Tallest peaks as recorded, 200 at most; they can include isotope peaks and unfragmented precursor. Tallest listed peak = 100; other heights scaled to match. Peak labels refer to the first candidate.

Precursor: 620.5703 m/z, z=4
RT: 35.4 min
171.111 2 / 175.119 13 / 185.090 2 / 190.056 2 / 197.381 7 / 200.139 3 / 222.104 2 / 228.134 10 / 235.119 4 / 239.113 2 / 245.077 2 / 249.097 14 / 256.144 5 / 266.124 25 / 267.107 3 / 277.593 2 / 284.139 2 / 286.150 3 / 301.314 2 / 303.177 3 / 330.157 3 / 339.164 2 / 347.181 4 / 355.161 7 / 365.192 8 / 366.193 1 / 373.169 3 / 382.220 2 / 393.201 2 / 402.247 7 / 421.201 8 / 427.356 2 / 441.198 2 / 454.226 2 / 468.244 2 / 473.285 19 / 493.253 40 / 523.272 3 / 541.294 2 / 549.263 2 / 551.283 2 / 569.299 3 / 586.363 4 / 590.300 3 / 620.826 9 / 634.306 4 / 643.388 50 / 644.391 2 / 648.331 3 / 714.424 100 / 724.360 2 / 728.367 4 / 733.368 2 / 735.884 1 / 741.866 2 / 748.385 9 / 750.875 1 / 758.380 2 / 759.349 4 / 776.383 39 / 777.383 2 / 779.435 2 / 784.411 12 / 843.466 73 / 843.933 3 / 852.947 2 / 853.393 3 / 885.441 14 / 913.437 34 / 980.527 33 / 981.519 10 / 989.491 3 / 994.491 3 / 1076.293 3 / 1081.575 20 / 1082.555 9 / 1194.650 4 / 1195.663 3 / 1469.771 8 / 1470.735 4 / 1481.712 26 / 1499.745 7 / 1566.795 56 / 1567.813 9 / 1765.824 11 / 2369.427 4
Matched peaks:
175.119,y(1) +R
303.177,y(2) +Q
402.247,y(3) +V
473.285,y(4) +A
586.363,y(5) +L
643.388,y(6) +G
714.424,y(7) +A
843.466,y(8) +E
980.527,y(9) +H
1081.575,y(10) +T
541.294,y(10)++
1194.650,y(11) +L
1469.771,y(14) +SST
1566.795,y(15) +P
266.124,b(2) +HQ
365.192,b(3) +V
493.253,b(4) +Q
590.300,b(5) +P
776.383,b(6) +W
913.437,b(7) +H
549.263,b(9)++ +PS
1499.745,b(13)
1765.824,b(15) +HE
286.150,y(2)-NH3
843.933,y(16)-NH3++
249.097,b(2)-NH3
347.181,b(3)-H2O
758.380,b(6)-H2O
759.349,b(6)-NH3
634.306,b(11)-H2O++
1481.712,b(13)-H2O
741.866,b(13)-NH3++
748.385,a(6)
885.441,a(7)
171.111,int(GL)
185.090,int(PS)
200.139,int(QV-CO)
228.134,int(QV)
235.119,int(HP)
239.113,int(TH)
256.144,int(PW-CO)
267.107,int(HE)
284.139,int(PW)
373.169,int(PSST)
421.201,int(PWH)
366.193,b(3) M+1
644.391,y(6) M+1
777.383,b(6) M+1
1195.663,y(11) M+1
Likeliest peptide: HQVQPWHPSSTLTHEAGLAVQR, 0.99
Formula: C109H167N35O32
Matched intensity: 84%
Bonds covered: 19 of 21
From protein: Thioredoxin-like fold domain-containing protein (SMACR_05813, A0A8S8ZGF2)
Taxon: Sordaria macrospora
Order not fixed by the main ion series: H1-Q2, S10-T11

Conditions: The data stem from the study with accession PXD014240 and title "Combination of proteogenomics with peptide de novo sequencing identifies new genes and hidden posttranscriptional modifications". Derived from Sordaria macrospora. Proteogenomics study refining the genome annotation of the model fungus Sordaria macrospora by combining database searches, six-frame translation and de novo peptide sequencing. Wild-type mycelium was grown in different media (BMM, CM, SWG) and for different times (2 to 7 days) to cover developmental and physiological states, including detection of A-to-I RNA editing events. Sample details: strain: R19027 (wild type); genotype: wild type; genome: PRJNA391581; material: mycelium; time: 7 days; medium: BMM liquid medium; method: trypsin digestion, pH 8. Proteolysis: trypsin.